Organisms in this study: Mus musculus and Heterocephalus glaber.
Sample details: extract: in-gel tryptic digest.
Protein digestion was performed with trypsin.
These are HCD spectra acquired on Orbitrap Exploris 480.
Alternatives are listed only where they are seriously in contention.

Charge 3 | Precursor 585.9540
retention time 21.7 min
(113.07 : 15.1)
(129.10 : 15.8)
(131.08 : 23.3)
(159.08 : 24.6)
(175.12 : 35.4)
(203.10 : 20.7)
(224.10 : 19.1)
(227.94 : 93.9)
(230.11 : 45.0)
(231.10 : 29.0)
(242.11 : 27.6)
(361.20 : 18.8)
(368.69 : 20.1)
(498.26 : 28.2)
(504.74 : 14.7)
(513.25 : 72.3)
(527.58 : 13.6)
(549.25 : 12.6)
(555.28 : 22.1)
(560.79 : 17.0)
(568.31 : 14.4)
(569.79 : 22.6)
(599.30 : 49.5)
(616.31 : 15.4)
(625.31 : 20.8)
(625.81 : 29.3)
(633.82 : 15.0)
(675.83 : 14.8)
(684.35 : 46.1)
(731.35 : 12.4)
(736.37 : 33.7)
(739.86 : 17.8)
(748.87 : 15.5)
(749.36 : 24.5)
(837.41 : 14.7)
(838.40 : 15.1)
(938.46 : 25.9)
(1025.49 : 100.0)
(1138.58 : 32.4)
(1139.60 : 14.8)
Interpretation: GTTETQISTTHTHWR (confidence 0.99)
Mods: none; Share of listed intensity explained: 72%; Cleavages seen: 13 of 14; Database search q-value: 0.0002; Protein match: Protein AMBP (AMBP, G5B1Y4); Position in protein: 73-87; Species: Heterocephalus glaber; Precursor neutral mass: 1754.840 Da
Marked peaks: 131.08 = a2, 159.08 = b2, 175.12 = y1, 203.10 = int(TT), 230.11 = int(TQ), 231.10 = int(TE), 242.11 = b3-H2O, 361.20 = y2, 368.69 = y5^2, 498.26 = y3, 504.74 = y8-NH3^2, 513.25 = y8^2, 560.79 = y9-H2O^2, 569.79 = y9^2, 599.30 = y4, 625.31 = y10-NH3^2, 633.82 = y10^2, 675.83 = y11-NH3^2, 684.35 = y11^2, 731.35 = b7, 736.37 = y5, 739.86 = y12-H2O^2, 748.87 = y12^2, 837.41 = y6, 938.46 = y7, 1025.49 = y8, 1138.58 = y9